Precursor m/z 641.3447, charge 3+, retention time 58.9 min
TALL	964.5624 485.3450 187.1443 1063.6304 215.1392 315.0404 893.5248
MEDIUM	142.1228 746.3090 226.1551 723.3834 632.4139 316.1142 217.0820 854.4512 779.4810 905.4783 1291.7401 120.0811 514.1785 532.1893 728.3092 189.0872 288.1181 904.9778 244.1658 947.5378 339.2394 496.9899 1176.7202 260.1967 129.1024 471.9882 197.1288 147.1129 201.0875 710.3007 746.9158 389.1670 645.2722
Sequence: ITSEAEDLVANFFPKKL
ID confidence: probable
Calculated mass: 1921.0197 Da
Precursor error: -3.9 ppm
Share of listed intensity explained: 73%
Bond coverage: 11 of 16
Protein match: Proteasome activator complex subunit 3 (PSME3, P61289)
Position in protein: 22-38
Measured neutral mass: 1921.012 Da
Fragment assignments: 964.56 y8; 485.35 y4; 187.14 a2; 1063.63 y9; 215.14 b2; 893.52 y7; 226.16 int(PK); 632.41 y5; 316.11 int(AED); 217.08 int(SE); 854.45 y15++; 779.48 y6; 905.48 y16++ iso1; 1291.74 y11; 120.08 immonium F; 728.31 b7-H2O; 189.09 int(TS); 288.12 int(SEA); 904.98 y16++; 947.54 y8-NH3; 1176.72 y10; 260.20 y2; 197.13 b2-H2O; 201.09 int(EA); 389.17 int(TSEA)

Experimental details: Taxon: Homo sapiens. The method of fragmentation was HCD.